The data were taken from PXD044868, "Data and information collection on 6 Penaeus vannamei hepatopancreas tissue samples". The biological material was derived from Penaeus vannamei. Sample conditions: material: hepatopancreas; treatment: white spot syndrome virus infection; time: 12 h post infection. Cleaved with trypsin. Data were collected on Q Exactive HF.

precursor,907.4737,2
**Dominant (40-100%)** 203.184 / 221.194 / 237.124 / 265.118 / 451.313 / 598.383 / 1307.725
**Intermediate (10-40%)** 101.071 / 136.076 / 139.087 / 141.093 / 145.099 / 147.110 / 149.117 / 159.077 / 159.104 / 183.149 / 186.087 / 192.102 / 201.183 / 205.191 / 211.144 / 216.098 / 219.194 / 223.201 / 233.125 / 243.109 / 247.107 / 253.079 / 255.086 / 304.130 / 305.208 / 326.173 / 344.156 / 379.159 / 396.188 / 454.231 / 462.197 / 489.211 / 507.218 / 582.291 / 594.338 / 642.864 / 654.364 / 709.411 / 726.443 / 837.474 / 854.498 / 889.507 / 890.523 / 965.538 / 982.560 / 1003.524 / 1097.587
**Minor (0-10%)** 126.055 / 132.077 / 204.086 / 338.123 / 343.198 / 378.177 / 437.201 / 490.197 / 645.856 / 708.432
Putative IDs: {"YTGGQPLDQQQFK(itraq8)": "99%"}
Chemical formula: C74[13C]7H124N21[15N]O25
Matched intensity: 54%
Protein match: Angiotensin-converting enzyme (C7M84_002895, A0A3R7PPB7)
Protein's organism: Penaeus vannamei
Residues the ladder does not order: Y1-T2, P6-L7
Peak annotations: 101.071 [immonium Q], 136.076 [immonium Y], 159.077 [internal-TG], 183.149 [internal-PL-CO], 186.087 [internal-GQ], 211.144 [internal-PL], 216.098 [internal-TGG], 237.124 [a2], 243.109 [internal-GGQ], 247.107 [b2-H2O], 265.118 [b2], 304.130 [b3-H2O], 344.156 [internal-TGGQ], 379.159 [b4], 451.313 [y1], 454.231 [internal-QPLD], 489.211 [b5-H2O], 490.197 [b5-NH3], 507.218 [b5], 598.383 [y2], 645.856 [y8-NH3^2], 654.364 [y8^2], 708.432 [y3-H2O], 709.411 [y3-NH3], 726.443 [y3], 837.474 [y4-NH3], 854.498 [y4], 965.538 [y5-NH3], 982.560 [y5], 1097.587 [y6], 1307.725 [y8]